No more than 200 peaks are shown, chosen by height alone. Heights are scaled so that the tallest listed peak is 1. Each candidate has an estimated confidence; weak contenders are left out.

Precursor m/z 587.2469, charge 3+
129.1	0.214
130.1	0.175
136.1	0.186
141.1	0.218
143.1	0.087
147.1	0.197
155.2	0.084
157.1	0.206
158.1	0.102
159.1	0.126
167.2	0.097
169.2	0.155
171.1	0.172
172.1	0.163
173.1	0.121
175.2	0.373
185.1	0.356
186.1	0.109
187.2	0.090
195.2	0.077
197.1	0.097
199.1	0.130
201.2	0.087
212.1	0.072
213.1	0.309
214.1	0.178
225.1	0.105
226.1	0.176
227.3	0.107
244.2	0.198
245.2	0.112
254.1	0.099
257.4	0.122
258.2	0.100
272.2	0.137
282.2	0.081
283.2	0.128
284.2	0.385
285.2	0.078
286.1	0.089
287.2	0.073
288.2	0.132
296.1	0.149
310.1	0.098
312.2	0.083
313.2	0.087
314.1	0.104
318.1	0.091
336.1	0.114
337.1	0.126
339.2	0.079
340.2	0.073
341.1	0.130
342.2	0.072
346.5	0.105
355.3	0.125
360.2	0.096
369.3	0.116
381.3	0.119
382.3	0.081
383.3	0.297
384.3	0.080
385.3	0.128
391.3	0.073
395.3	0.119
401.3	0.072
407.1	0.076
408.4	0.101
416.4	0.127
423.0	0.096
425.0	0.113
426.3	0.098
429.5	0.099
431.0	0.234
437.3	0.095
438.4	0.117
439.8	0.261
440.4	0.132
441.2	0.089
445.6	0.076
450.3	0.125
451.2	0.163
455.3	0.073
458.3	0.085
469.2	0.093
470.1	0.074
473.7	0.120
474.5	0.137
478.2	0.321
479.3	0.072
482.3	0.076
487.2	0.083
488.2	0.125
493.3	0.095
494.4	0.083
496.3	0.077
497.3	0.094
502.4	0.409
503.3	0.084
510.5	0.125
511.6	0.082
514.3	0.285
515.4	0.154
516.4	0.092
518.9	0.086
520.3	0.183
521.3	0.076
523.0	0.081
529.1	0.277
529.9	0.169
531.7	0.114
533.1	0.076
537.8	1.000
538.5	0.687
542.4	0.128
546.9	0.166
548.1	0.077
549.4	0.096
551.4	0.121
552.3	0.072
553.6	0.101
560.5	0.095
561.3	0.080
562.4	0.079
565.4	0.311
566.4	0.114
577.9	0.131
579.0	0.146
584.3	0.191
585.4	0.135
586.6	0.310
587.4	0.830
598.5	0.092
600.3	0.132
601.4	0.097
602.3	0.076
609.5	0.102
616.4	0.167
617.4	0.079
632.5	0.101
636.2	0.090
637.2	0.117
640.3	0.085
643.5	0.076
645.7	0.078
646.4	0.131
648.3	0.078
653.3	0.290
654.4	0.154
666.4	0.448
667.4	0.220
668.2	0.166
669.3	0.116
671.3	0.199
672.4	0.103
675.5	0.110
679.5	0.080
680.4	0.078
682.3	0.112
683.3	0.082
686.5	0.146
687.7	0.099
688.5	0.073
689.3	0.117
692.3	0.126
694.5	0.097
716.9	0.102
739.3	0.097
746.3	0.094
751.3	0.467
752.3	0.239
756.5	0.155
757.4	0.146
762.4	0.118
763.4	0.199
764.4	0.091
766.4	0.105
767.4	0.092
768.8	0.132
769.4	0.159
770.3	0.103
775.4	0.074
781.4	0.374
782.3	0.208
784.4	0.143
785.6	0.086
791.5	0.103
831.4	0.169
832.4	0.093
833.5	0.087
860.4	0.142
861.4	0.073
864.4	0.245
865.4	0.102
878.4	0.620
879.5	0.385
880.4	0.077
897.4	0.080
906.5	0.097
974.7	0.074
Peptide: RGS[Phospho]WDSLPDTSSTDR
ID confidence: 98%
Next best: none close
PTMs: phosphorylation on S3
Calculated mass: 1758.7210 Da
Intensity explained: 19%
Cleavages seen: 9 of 14
Protein: Leucine rich adaptor protein 1 (Lurap1, Q9D6I9)
Protein positions: 124-138
Neutral mass: 1758.719 Da
Order not fixed by the main ion series: R1-W4, S12-D14
Annotated peaks:
* 878.4 = y8
* 751.3 = b6-H2O
* 666.4 = y6
* 284.2 = b4^2
* 879.5 = y8+i
* 781.4 = y7
* 175.2 = y1
* 478.2 = y4
* 565.4 = y5
* 439.8 = y8^2
* 667.4 = y6+i
* 782.3 = y7+i
* 584.3 = b5-H3PO4
* 769.4 = b6
* 283.2 = b3-H3PO4 or y5^2
* 159.1 = Imm-W
* 566.4 = y5+i
* 682.3 = b5
* 770.3 = b6+i
* 648.3 = y6-H2O
* 496.3 = y9^2
* 479.3 = y4+i

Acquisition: organism=Mus musculus. Recorded on Orbitrap Fusion Lumos. Expect fragment mass errors of up to 0.5 m/z.